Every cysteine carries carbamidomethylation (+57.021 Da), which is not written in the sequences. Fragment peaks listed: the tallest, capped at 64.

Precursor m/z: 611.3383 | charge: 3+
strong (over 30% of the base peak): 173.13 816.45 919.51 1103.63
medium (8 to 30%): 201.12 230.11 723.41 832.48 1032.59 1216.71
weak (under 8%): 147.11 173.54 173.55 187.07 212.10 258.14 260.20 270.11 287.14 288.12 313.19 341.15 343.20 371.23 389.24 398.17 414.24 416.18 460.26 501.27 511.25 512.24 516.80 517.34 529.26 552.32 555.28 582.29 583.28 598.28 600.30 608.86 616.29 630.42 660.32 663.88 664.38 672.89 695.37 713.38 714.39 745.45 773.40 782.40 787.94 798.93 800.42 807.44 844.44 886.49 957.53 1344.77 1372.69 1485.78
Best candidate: SLGETQLALSSDLKELK (confidence 0.99)
Modified residues: none; Error: -0.4 ppm; Protein's organism: Mus musculus; Neutral mass: 1830.993 Da; Order not fixed by the main ion series: S1-L2
Peak labels: 173.13 -> a2+, 816.45 -> y15++, 1103.63 -> y10+, 919.51 -> y8+, 1032.59 -> y9+, 201.12 -> b2+, 1216.71 -> y11+, 723.41 -> y13++, 832.48 -> y7+, 230.11 -> int. TQ, 807.44 -> y15-H2O++, 260.20 -> y2+, 187.07 -> int. GE, 630.42 -> y5+, 258.14 -> b3+, 672.89 -> y12++, 664.38 -> y12-NH3++, 787.94 -> y14++, 713.38 -> b14-H2O++, 343.20 -> int. TQL, 147.11 -> y1+, 608.86 -> y11++, 416.18 -> int. GETQ, 288.12 -> int. GET, 517.34 -> y4+, 745.45 -> y6+, 663.88 -> y12-H2O++, 371.23 -> y3-H2O+, 389.24 -> y3+, 552.32 -> y10++, 800.42 -> b8+, 460.26 -> y8++, 270.11 -> int. GET-H2O, 414.24 -> int. TQLA, 516.80 -> y9++, 782.40 -> b8-H2O+, 1344.77 -> y12+, 616.29 -> b6+, 212.10 -> int. TQ-H2O, 313.19 -> int. QLA, 598.28 -> b6-H2O+

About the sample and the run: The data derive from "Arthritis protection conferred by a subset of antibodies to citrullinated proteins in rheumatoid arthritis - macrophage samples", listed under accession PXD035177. Sample origin: Mus musculus. Experimental condition: material: macrophage protein extract; treatment: LPS stimulation overnight; dose: 500 ng/ml LPS; extract: immunoprecipitation with biotinylated monoclonal antibody. Protease for the digest: trypsin. Note that the data were acquired on Orbitrap Fusion Lumos with HCD fragmentation.